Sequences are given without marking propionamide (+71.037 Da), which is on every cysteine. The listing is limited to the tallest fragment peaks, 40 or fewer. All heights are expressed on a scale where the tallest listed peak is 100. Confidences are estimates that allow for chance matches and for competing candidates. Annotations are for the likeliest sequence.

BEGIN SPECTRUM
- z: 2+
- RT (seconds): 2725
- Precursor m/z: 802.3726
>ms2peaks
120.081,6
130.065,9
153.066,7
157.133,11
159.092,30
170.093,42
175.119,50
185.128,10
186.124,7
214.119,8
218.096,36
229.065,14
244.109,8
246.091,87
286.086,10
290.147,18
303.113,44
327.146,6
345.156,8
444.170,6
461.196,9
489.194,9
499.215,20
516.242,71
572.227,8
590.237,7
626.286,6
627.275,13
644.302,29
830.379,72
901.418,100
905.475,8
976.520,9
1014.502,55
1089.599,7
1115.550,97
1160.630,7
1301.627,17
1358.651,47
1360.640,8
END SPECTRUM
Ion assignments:
mz,ion
157.133,int(IA-CO)
159.092,Imm-W
175.119,y1
185.128,int(IA)
218.096,a2
229.065,b2-NH3
244.109,int(GW)
246.091,b2
286.086,b3-NH3
290.147,y2
303.113,b3
327.146,int(GWT-H2O)
345.156,int(GWT)
461.196,a4
489.194,b4
499.215,y4-NH3
516.242,y4
572.227,b5-H2O
590.237,b5
626.286,y5-H2O
627.275,y5-NH3
644.302,y5
830.379,y6
901.418,y7
1014.502,y8
1115.550,y9
1301.627,y10
1358.651,y11
Likeliest peptide: NMGWTIAWQPEDR (confident)
Modified residues: none
Molecular formula: C71H102N20O21S
Theoretical neutral mass: 1602.7249 Da
Precursor error: +3.6 ppm
Intensity explained: 88%
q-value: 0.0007
Observed mass: 1602.731 Da
Cleavage: one end was not made by the enzyme
Stretches of unproven order: N1-M2, P10-E11

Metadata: The enzyme used for digestion was trypsin. Source instrument: Q Exactive.